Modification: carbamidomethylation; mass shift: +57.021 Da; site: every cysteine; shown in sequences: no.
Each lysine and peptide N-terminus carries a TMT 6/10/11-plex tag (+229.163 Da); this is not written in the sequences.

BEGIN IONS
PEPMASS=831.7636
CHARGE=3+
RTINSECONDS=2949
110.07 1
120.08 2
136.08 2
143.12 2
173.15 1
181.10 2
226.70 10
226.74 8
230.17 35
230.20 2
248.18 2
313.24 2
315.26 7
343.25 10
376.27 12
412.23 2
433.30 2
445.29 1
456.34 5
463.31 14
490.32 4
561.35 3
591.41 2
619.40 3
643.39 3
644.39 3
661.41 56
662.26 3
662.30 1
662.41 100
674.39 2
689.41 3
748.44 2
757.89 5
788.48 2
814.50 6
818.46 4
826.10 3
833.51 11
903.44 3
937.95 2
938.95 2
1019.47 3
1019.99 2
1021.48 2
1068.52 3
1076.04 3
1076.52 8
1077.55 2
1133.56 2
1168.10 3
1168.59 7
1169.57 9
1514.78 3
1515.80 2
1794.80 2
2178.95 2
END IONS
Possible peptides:
1) LLYECAPMSFIVEQAGGK, carrying a sodium ion in place of a proton (+21.982 Da) at an undetermined site [probable]
Observed mass: 2492.269 Da
Ions assigned: 120.08 -> imm F | 136.08 -> imm Y | 230.17 -> intact tag | 315.26 -> a1 | 343.25 -> b1 | 376.27 -> y1 | 433.30 -> y2 | 456.34 -> b2 | 490.32 -> y3 | 561.35 -> y4 | 591.41 -> a3 | 619.40 -> b3 | 689.41 -> y5 | 748.44 -> b4 | 757.89 -> y12^2+ | 826.10 -> prec-17^3+ | 937.95 -> y15^2+ | 1019.47 -> y16^2+ | 1019.99 -> y16^2+ M+1 | 1076.04 -> y17^2+ | 1514.78 -> y12 | 1515.80 -> y12 M+1

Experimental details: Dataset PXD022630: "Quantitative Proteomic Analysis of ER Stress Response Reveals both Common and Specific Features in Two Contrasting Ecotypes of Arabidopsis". This sample is of Arabidopsis thaliana origin. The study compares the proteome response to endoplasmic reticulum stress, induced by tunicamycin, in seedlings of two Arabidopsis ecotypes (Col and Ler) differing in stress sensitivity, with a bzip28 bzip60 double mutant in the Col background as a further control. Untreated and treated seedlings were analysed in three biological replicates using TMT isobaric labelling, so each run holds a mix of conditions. Experimental condition: material: whole seedlings. Proteins were digested with trypsin. How were the spectra acquired? On Q Exactive, using HCD.